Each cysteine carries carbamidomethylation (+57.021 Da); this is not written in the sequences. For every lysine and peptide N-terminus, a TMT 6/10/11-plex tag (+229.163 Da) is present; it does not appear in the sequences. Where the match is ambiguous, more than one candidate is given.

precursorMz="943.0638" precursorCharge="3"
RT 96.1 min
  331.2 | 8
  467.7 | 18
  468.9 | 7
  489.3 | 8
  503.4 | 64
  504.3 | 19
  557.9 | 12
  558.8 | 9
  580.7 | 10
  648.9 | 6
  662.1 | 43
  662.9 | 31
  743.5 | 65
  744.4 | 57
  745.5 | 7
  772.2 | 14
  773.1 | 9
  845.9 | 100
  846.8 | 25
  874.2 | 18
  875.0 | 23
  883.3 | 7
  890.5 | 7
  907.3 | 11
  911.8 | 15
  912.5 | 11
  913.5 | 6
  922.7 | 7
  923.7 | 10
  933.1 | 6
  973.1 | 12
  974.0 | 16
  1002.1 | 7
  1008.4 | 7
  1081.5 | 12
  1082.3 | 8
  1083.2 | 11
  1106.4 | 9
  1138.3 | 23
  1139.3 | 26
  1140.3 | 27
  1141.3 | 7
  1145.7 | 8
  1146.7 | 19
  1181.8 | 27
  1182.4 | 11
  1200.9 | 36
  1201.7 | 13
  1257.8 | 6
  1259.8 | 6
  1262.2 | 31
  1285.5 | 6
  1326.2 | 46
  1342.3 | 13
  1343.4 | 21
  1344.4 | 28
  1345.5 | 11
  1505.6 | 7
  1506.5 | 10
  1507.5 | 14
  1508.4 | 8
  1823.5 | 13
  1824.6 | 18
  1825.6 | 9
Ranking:
1. RCDLCAPGYYGFGPTGCQACQC	99%
Formula: C114[13C]4H176N33[15N]O37S5
Theoretical neutral mass: 2826.1644 Da
Mass error: +1.8 ppm
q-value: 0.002
Neutral mass: 2826.170 Da
Cleavage: one end was not made by the enzyme
Residues the ladder does not order: R1-D3, L4-C5, P7-G8, G16-Q18, A19-C22
Interpreted peaks:
  331.2 | 8 = b3^2+
  467.7 | 18 = b5^2+
  468.9 | 7 = ?
  489.3 | 8 = ?
  503.4 | 64 = b6^2+
  504.3 | 19 = ?
  557.9 | 12 = ?
  558.8 | 9 = ?
  580.7 | 10 = b8^2+
  648.9 | 6 = ?
  662.1 | 43 = b9^2+
  662.9 | 31 = ?
  743.5 | 65 = b10^2+
  744.4 | 57 = ?
  745.5 | 7 = ?
  772.2 | 14 = b11^2+
  773.1 | 9 = ?
  845.9 | 100 = ?
  846.8 | 25 = ?
  874.2 | 18 = b13^2+
  875.0 | 23 = ?
  883.3 | 7 = y7
  890.5 | 7 = ?
  907.3 | 11 = ?
  911.8 | 15 = ?
  912.5 | 11 = ?
  913.5 | 6 = ?
  922.7 | 7 = b14^2+
  923.7 | 10 = ?
  933.1 | 6 = ?
  973.1 | 12 = b15^2+
  974.0 | 16 = ?
  1002.1 | 7 = ?
  1008.4 | 7 = ?
  1081.5 | 12 = y9 or b17^2+
  1082.3 | 8 = ?
  1083.2 | 11 = ?
  1106.4 | 9 = ?
  1138.3 | 23 = y10
  1139.3 | 26 = ?
  1140.3 | 27 = ?
  1141.3 | 7 = ?
  1145.7 | 8 = b18^2+
  1146.7 | 19 = ?
  1181.8 | 27 = ?
  1182.4 | 11 = ?
  1200.9 | 36 = ?
  1201.7 | 13 = ?
  1257.8 | 6 = ?
  1259.8 | 6 = ?
  1262.2 | 31 = ?
  1285.5 | 6 = y11
  1326.2 | 46 = ?
  1342.3 | 13 = y12
  1343.4 | 21 = ?
  1344.4 | 28 = ?
  1345.5 | 11 = ?
  1505.6 | 7 = y13
  1506.5 | 10 = ?
  1507.5 | 14 = ?
  1508.4 | 8 = ?
  1823.5 | 13 = ?
  1824.6 | 18 = ?
  1825.6 | 9 = ?

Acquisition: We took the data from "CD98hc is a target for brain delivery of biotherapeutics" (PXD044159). Derived from Homo sapiens. Digestion enzyme: trypsin. Instrument and fragmentation method: Orbitrap Fusion, CID. Low-resolution MS/MS; allow 0.5 m/z on fragment masses.